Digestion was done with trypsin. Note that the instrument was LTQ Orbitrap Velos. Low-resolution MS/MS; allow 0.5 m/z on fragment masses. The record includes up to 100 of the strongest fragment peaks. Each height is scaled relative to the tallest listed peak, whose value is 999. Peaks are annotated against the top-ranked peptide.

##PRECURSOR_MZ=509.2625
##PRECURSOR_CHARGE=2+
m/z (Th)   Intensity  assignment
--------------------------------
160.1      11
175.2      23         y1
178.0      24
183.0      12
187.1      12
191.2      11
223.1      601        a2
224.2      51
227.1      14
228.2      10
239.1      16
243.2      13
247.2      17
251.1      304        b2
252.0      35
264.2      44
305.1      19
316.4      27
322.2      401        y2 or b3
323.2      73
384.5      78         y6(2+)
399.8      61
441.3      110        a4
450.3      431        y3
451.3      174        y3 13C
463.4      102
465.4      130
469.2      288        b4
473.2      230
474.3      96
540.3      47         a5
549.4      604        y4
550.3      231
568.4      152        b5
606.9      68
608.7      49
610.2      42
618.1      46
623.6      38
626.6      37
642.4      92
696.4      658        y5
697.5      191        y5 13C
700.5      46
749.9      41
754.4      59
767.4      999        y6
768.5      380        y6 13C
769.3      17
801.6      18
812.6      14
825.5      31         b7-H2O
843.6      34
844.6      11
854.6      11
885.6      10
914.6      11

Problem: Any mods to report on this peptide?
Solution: No.

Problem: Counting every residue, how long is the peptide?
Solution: Residue count: 8.

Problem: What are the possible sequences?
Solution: SYAFVQFR, confident, 99%

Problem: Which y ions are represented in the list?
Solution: y1, y3, y4, y5 and y6.

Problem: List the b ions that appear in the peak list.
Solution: b2, b4 and b5.